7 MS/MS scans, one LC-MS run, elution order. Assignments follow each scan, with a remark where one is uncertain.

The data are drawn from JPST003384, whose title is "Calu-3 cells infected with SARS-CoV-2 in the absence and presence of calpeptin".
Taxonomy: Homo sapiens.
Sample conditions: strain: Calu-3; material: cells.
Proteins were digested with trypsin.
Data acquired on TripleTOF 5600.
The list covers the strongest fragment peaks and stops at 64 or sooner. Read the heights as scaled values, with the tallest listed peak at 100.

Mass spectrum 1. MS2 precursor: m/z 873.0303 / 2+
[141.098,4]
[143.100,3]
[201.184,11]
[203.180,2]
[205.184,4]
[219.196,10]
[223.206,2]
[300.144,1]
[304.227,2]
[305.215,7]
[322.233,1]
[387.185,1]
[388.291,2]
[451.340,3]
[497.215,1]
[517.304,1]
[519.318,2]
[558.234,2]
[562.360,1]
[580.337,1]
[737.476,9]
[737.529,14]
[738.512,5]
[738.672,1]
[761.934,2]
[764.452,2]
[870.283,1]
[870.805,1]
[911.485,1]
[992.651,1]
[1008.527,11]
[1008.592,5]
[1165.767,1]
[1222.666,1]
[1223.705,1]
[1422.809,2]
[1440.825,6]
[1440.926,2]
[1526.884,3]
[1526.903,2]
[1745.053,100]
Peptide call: unknown

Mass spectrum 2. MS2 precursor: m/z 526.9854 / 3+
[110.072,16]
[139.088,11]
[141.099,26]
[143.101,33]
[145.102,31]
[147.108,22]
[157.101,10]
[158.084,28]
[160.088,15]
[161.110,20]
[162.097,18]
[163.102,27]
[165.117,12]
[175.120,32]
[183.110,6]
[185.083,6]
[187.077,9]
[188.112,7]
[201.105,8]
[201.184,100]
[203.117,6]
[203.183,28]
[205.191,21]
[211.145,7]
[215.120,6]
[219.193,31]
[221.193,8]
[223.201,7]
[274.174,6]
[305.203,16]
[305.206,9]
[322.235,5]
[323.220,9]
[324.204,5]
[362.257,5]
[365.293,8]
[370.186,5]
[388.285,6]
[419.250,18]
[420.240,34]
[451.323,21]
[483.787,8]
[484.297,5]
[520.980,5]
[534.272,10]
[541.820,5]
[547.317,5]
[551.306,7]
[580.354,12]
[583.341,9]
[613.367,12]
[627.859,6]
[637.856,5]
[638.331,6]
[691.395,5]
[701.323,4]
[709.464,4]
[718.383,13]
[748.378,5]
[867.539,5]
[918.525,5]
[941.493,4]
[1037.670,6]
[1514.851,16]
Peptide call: unidentified

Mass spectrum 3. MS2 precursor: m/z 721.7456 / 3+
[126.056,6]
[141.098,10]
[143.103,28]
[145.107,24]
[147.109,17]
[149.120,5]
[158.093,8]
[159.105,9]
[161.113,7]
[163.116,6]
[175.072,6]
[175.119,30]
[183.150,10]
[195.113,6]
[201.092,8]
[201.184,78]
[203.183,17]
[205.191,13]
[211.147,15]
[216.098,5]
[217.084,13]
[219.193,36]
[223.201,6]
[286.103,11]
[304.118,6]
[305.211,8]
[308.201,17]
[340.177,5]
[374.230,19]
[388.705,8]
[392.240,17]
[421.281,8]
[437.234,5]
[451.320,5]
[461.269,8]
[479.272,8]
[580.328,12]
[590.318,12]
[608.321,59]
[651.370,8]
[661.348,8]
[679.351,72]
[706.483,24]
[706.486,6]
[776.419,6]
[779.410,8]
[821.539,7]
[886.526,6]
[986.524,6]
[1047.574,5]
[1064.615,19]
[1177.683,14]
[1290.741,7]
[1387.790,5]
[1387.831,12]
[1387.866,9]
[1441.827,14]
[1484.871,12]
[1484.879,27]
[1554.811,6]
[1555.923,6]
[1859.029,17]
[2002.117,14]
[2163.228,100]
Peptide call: unassigned

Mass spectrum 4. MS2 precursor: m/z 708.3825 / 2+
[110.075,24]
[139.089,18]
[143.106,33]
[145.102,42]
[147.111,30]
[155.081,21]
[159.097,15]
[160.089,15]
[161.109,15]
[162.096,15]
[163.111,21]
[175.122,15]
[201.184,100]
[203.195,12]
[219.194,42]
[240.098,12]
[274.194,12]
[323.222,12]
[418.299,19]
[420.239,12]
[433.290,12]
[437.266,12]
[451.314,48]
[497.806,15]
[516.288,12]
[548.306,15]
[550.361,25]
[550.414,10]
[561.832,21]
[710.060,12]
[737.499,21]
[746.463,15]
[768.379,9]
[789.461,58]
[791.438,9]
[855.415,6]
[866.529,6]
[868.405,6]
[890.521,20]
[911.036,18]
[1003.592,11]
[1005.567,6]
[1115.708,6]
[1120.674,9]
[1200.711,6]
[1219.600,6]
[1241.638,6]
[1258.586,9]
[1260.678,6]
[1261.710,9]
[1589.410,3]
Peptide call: no peptide assigned

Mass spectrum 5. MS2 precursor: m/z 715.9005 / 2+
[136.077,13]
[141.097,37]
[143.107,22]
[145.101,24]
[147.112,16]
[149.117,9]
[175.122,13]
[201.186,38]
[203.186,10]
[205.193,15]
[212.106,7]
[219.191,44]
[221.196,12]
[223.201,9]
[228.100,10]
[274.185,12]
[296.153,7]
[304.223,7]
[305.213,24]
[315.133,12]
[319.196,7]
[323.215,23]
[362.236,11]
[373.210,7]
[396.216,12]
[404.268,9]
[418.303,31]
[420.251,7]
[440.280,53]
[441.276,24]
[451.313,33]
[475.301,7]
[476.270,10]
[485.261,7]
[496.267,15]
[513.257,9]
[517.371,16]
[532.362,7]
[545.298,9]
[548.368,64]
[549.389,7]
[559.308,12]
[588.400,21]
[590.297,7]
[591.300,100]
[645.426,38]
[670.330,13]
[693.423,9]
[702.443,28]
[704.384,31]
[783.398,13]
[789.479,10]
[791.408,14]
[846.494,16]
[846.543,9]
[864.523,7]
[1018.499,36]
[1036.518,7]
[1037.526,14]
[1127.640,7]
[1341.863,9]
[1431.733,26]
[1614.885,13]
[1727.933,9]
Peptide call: none found

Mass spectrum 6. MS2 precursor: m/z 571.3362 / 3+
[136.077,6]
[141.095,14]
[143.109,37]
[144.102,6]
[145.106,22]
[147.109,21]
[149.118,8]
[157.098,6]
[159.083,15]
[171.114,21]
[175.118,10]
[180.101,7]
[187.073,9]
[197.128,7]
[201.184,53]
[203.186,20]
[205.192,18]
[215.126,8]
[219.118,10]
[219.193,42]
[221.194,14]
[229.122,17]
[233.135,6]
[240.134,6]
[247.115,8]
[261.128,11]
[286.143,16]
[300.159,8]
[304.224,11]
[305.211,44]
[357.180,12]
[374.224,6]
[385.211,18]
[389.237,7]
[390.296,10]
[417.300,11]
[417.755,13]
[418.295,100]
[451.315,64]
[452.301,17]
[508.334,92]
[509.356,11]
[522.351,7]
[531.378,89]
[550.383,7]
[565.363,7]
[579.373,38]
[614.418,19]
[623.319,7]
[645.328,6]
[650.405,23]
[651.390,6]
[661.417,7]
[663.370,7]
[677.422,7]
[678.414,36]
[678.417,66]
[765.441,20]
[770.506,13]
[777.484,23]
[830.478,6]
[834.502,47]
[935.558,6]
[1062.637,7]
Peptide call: unassigned

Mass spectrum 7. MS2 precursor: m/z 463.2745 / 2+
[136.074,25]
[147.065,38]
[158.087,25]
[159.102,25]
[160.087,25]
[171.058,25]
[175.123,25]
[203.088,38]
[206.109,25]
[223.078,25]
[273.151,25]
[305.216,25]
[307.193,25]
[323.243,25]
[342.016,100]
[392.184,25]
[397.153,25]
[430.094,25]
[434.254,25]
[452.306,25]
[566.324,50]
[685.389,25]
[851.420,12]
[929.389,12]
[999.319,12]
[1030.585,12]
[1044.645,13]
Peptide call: no confident match